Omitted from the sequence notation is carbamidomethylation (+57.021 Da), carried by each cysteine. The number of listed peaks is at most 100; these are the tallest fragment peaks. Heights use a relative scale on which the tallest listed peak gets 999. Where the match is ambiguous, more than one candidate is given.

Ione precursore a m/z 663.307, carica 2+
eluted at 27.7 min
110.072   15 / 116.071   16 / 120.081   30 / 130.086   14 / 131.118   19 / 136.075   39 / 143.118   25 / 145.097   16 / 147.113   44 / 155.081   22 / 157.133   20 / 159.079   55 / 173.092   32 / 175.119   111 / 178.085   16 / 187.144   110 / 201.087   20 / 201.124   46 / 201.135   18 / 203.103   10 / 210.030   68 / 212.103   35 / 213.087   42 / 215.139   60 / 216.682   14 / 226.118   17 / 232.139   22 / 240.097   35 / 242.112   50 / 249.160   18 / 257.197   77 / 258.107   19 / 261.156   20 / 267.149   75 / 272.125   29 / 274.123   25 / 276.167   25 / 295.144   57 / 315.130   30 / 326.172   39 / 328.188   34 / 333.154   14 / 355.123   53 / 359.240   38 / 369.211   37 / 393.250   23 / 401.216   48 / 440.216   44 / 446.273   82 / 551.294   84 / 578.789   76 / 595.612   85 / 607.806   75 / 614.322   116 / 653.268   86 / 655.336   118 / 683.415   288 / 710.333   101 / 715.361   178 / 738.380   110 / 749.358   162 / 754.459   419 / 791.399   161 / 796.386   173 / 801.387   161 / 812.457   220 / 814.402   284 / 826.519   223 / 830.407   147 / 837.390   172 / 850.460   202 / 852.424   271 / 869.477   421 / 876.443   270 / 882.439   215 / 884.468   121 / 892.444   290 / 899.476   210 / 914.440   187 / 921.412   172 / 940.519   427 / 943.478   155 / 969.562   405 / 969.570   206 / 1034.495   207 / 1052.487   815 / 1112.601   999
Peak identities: 175.119 (y1 +R); 232.139 (y2 +G); 446.273 (y4 +TL); 791.399 (y7 +MVD); 892.444 (y8 +T); 1052.487 (y9 +C); 274.123 (b2 +LC); 1034.495 (y9-H2O)
Peptide candidates: {"LCCTMVDTLGR": 0.95}
Elemental formula: C52H92N16O18S3
Cleavages seen: 6 of 10
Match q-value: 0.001
Protein: Pyruvate kinase (CHLRE_06g280950v5, A0A2K3DPM5)
Residues: 84-94
Organism: Chlamydomonas reinhardtii
Precursor neutral mass: 1324.599 Da
Order not fixed by the main ion series: L1-C2, M5-D7, T8-L9

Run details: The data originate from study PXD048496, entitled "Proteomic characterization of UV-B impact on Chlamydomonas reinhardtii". Organism: Chlamydomonas reinhardtii. Proteolysis: trypsin. Mass spectrometer used: Q Exactive HF.